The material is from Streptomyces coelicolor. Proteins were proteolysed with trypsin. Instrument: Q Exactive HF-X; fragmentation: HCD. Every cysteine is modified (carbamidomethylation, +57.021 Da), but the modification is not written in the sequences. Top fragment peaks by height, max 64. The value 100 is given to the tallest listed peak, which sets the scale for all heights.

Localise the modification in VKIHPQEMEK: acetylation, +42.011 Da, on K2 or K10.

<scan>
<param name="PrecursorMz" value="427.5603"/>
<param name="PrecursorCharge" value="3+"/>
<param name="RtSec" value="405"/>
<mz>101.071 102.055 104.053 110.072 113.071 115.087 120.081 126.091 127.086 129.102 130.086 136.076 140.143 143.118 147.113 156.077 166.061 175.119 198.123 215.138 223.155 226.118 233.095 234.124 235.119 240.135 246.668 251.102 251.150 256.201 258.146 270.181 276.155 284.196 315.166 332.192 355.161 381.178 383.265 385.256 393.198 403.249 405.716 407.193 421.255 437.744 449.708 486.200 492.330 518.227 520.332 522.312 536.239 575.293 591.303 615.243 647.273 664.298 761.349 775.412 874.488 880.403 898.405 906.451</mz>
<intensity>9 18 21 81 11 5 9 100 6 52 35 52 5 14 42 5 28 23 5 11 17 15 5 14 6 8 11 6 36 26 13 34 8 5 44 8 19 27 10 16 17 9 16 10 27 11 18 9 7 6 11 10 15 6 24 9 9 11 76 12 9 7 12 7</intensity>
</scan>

The ions y1 at 147.113, b2 at 270.181 and y6 at 761.349 fit K2 and not K10. The site is K2: VK[Acetyl]IHPQEMEK.

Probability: 99%
Labelled peaks:
mz,ion
101.071,immonium Q
102.055,immonium E
104.053,immonium M
110.072,immonium H
126.091,immonium K(ac)-NH3
129.102,y1-H2O
130.086,y1-NH3
143.118,immonium K(ac)
147.113,y1
198.123,internal PQ-CO
223.155,internal IH-CO
226.118,internal PQ
235.119,internal HP
251.150,internal IH
256.201,internal K[Acetyl]I-CO
258.146,y2-H2O
270.181,b2
276.155,y2
284.196,internal K[Acetyl]I
355.161,internal PQE
381.178,y6++
383.265,b3
407.193,y3
421.255,internal K[Acetyl]IH
437.744,b7++
449.708,y7++
486.200,internal PQEM
518.227,y4-H2O
536.239,y4
591.303,y9++
615.243,internal PQEME
647.273,y5-NH3
664.298,y5
761.349,y6
880.403,y7-H2O
898.405,y7